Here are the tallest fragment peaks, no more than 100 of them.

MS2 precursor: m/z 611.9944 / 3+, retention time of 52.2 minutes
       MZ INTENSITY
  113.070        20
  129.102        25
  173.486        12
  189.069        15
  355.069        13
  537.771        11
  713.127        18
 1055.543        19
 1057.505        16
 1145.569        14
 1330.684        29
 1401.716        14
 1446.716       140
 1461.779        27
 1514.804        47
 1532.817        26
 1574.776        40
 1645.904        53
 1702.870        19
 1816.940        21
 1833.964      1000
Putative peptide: GMLAPGTRRDIYDQKL (probable)
Modifications: none | Molecular formula: C79H132N24O24S | Mass error: +2.5 ppm | Share of listed intensity explained: 88% | Backbone bonds with an ion: 7 of 15 | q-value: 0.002 | Protein's organism: Homo sapiens
Ion assignments: 1833.964 (precursor); 1446.716 (b13); 1645.904 (y14); 1514.804 (y13-H2O); 1574.776 (b14); 1461.779 (y12); 1532.817 (y13); 1702.870 (b15); 1055.543 (b10); 189.069 (b2)

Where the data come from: The origin of the sample is Homo sapiens. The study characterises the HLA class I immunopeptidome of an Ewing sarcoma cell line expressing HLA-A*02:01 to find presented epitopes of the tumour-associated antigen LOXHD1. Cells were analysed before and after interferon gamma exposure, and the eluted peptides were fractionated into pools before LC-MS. Recorded for this sample: run type: fraction series; strain: SK-N-MC expressing HLA-A*02:01; material: cells; health: Ewing sarcoma; treatment: untreated; extract: HLA class I peptides (bb7.2 immunoprecipitation); fraction: 10. The experiment did not involve protease digestion of the sample. The mass spectrometer was Orbitrap Fusion.